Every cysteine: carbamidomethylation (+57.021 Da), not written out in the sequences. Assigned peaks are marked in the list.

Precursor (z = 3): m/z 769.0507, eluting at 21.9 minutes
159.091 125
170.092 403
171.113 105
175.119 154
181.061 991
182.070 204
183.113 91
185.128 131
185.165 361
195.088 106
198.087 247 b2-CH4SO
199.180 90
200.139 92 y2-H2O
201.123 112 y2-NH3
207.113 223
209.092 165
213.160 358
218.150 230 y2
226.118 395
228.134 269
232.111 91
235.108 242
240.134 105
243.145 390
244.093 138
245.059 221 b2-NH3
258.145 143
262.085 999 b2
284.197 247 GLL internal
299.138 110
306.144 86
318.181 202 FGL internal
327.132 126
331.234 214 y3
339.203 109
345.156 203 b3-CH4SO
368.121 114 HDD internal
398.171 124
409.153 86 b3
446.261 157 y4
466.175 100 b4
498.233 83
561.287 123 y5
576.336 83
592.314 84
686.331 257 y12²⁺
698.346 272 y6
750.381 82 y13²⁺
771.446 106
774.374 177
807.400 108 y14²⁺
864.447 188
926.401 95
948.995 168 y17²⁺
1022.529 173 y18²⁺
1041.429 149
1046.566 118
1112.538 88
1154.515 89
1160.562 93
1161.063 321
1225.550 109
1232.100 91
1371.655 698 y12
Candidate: NM[+15.9949]FGLLNKPGYENLHDDLAK
Posterior probability: 0.99
Other contenders: nothing close
PTMs: oxidation on M2
Monoisotopic mass: 2304.1209 Da
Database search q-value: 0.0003
Order taken from the database: N1-M2, P9-L14, A19-K20

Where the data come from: Protein digestion was performed with trypsin. Spectra were recorded on Q Exactive using HCD fragmentation.